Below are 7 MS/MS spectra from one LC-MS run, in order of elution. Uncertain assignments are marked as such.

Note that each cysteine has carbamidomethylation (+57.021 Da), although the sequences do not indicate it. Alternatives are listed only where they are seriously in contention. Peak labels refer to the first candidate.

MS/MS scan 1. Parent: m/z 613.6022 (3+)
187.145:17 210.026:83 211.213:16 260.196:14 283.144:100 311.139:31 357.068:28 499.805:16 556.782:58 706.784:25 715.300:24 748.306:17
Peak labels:
- 283.144: a2
- 311.139: b2
- 706.784: y12-17^2+
- 715.300: y12^2+
Peptide: FYVDTNNNNHNNNMK - 60%

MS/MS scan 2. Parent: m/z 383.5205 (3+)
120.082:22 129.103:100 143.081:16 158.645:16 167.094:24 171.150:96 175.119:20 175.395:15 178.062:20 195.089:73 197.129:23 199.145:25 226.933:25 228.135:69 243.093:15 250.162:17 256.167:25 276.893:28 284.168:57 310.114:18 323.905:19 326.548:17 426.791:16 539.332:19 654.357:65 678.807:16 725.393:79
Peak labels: nothing assigned
Peptide: no confident match

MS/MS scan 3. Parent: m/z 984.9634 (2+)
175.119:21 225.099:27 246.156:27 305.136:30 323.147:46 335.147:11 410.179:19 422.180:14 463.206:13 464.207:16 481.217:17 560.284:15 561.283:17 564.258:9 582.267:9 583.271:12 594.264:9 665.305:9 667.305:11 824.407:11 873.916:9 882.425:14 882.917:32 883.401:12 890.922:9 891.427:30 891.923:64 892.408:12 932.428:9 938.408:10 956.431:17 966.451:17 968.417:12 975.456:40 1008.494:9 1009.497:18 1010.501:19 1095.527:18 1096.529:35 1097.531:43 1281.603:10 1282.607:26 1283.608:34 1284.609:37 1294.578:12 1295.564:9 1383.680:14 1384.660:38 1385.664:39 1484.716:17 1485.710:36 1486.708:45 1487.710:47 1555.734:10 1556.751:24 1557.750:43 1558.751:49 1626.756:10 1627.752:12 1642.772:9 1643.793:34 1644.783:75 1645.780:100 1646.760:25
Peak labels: nothing assigned
Peptide: no peptide assigned

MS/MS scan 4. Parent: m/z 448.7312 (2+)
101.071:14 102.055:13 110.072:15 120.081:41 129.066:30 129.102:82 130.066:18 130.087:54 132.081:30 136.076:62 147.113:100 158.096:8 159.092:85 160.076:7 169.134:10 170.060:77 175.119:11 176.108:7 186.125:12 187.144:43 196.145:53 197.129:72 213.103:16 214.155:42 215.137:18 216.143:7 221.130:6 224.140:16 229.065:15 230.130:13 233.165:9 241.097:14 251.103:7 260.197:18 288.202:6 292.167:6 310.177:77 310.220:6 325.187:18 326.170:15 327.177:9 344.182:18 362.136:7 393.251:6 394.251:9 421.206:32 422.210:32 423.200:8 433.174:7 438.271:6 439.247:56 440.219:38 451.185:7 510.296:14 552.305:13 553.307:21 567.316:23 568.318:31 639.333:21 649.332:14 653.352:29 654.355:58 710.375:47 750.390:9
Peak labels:
- 102.055: imm. E
- 129.102: y1-18
- 130.087: y1-17
- 136.076: imm. Y
- 147.113: y1
- 159.092: imm. W
- 230.130: a2
- 260.197: y2
- 440.219: precursor-17^2+
- 451.185: internal AESY
- 510.296: y4
- 639.333: y5
- 710.375: y6
Peptide: WAESYIK - 90%

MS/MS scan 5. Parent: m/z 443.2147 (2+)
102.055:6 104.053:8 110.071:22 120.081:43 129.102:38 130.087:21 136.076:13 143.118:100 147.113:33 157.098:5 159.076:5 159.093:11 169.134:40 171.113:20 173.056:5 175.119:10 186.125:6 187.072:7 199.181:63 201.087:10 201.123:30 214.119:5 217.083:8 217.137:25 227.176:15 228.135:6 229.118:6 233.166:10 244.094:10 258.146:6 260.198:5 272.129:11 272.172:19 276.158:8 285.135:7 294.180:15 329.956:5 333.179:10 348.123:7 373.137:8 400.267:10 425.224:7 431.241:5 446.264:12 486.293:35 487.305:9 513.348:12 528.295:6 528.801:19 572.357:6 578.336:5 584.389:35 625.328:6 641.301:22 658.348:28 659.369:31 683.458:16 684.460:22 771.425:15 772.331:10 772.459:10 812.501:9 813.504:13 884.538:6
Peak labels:
- 102.055: imm. E
- 104.053: imm. M
- 120.081: imm. F
- 129.102: y1-18
- 130.087: y1-17
- 147.113: y1
- 217.137: a2
- 294.180: y2
- 425.224: y3
- 641.301: y5
- 772.331: y6
Peptide: LMSEMFK - 85%
Likely also present: GIVGDAEVALKPR (3+), giving b2 171.113, y1 175.119, y2 272.172, y3 400.267, y4 513.348, y5 584.389, y6 683.458, y7 812.501

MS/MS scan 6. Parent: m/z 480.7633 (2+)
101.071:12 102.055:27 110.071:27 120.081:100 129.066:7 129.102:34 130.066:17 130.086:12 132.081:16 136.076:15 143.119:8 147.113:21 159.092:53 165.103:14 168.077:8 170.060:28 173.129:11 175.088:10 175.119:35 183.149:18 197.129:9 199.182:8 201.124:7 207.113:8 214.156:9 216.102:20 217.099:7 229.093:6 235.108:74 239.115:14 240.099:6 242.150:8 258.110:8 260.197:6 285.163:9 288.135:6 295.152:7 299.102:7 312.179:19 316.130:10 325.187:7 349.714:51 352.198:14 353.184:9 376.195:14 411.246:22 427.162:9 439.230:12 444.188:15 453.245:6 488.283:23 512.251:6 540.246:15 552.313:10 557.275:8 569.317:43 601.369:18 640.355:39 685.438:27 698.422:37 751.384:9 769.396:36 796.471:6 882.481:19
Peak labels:
- 120.081: imm. F
- 129.102: y1-18
- 130.086: y1-17
- 147.113: y1
- 235.108: a2
- 260.197: y2
- 325.187: internal PIN
- 349.714: y6^2+
- 439.230: internal PINN
- 488.283: y4
- 552.313: internal PINNI
- 601.369: y5
- 698.422: y6
Peptide: DFPINNIK - 90%
Likely also present: WEQLLEASAVHR (3+), giving y1 175.119, y2 312.179, b2 316.130, y3 411.246, b3 444.188, b4 557.275, y5 569.317, y6 640.355, y7 769.396, y8 882.481

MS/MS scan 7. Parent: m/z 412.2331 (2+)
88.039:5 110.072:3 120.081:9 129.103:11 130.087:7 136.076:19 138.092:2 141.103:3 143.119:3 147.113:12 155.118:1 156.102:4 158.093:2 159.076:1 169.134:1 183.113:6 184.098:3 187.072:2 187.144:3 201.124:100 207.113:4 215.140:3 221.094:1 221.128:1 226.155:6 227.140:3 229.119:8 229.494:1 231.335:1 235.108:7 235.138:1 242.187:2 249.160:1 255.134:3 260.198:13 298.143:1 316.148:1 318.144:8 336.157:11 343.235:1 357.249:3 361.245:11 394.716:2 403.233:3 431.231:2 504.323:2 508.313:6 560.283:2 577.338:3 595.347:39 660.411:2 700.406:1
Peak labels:
- 88.039: a1
- 120.081: imm. F
- 129.103: y1-18
- 130.087: y1-17
- 147.113: y1
- 187.144: internal TL-28
- 201.124: a2
- 207.113: internal SF-28
- 215.140: internal TL
- 229.119: b2
- 235.108: internal SF
- 242.187: y2-18
- 260.198: y2
- 298.143: b3-18
- 316.148: b3
- 318.144: internal SFT-18
- 336.157: internal SFT
- 343.235: y3-18
- 361.245: y3
- 508.313: y4
- 577.338: y5-18
- 595.347: y5
Peptide: DLSFTLK - 85%

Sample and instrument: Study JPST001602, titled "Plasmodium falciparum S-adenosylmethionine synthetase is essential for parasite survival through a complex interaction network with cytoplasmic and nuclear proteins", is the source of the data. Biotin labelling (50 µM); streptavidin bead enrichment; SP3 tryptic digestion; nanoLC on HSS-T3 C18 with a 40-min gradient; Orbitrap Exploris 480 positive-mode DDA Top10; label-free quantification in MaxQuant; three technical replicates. Sample conditions: organism: Plasmodium falciparum; strain: NF54; extract: streptavidin pull-down of biotinylated proteins; method: nanoLC-MS/MS Orbitrap Exploris 480 DDA positive mode. For digestion, trypsin was used. Fragmentation = HCD.